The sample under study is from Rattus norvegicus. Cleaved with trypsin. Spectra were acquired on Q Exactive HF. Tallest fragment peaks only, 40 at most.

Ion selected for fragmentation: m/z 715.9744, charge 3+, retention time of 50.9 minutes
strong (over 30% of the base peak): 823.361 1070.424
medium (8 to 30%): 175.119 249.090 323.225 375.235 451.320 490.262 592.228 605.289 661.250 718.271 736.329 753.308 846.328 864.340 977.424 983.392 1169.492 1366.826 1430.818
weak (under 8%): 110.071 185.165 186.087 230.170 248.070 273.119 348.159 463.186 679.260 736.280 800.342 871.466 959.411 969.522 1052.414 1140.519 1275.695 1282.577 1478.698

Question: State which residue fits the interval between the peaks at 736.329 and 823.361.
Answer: The difference is 87.032, which corresponds to serine (S), residue mass 87.032.

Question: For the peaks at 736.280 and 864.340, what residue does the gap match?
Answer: That is a gap of 128.060, so it matches glutamine (Q) (residue mass 128.059).

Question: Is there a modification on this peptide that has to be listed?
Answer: Yes; oxidation on M1 and carbamidomethylation on C12.

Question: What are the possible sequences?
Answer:
- M[Oxidation]TVDESGQLVSC[Carbamidomethyl]SMDDTVR (prob. 0.99)

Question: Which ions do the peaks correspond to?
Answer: 175.119 is y1, 186.087 is int(GQ), 248.070 is int(SC[Carbamidomethyl]), 249.090 is b2, 273.119 is int(SGQ), 348.159 is b3, 375.235 is y3, 463.186 is b4, 490.262 is y4, 592.228 is b5, 605.289 is y5, 661.250 is b6-H2O, 679.260 is b6, 718.271 is b7-H2O, 736.280 is b7, 736.329 is y6, 800.342 is b8-CH4SO, 823.361 is y7, 846.328 is b8-H2O, 864.340 is b8, 959.411 is b9-H2O, 977.424 is b9, 983.392 is y8, 1052.414 is y9-H2O, 1070.424 is y9, 1169.492 is y10, 1282.577 is y11

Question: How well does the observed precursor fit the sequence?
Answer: The mass error is -0.5 ppm, as the calculated m/z is 715.9747.

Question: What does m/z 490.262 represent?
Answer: The peak at m/z 490.262 is the ion y4, which here means the last 4 residues (DTVR), charge 1+.